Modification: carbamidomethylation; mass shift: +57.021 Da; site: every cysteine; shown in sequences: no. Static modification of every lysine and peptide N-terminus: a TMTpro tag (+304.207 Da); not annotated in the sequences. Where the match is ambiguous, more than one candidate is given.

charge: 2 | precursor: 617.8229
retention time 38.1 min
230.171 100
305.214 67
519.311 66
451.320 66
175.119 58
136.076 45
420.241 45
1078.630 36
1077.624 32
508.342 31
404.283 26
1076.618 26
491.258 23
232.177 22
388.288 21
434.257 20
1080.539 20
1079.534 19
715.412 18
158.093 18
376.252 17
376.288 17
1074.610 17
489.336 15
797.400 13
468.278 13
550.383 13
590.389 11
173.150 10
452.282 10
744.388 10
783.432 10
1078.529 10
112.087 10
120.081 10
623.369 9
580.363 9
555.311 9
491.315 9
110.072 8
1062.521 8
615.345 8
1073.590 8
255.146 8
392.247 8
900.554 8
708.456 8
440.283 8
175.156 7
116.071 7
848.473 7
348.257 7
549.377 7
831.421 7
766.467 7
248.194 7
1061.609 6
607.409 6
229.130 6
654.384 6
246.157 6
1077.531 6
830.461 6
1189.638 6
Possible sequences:
1) FYESASAR	0.99
Modified residues: only the fixed ones | Chemical formula: C49[13C]7H84N12[15N]2O17 | Mass error: -0.2 ppm | Explained intensity: 24% | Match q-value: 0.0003
Interpreted peaks: {"175.119": "y1", "246.157": "y2", "491.258": "y5", "452.282": "b1", "615.345": "b2", "744.388": "b3", "831.421": "b4", "158.093": "y1-NH3", "229.130": "y2-NH3", "112.087": "imm. R-NH3", "120.081": "imm. F", "136.076": "imm. Y", "305.214": "cleaved tag"}

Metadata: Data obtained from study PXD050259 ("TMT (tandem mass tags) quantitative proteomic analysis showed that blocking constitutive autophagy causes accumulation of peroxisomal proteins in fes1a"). Sample organism: Arabidopsis thaliana. Nine-day-old seedlings were lysed in SDT buffer, digested with trypsin by FASP, and 100 µg peptides per sample were TMT-labelled. The pooled peptides were fractionated and analysed by LC-MS/MS on a Q Exactive HF. Digestion was done with trypsin. Spectra from Q Exactive HF, fragmentation method HCD.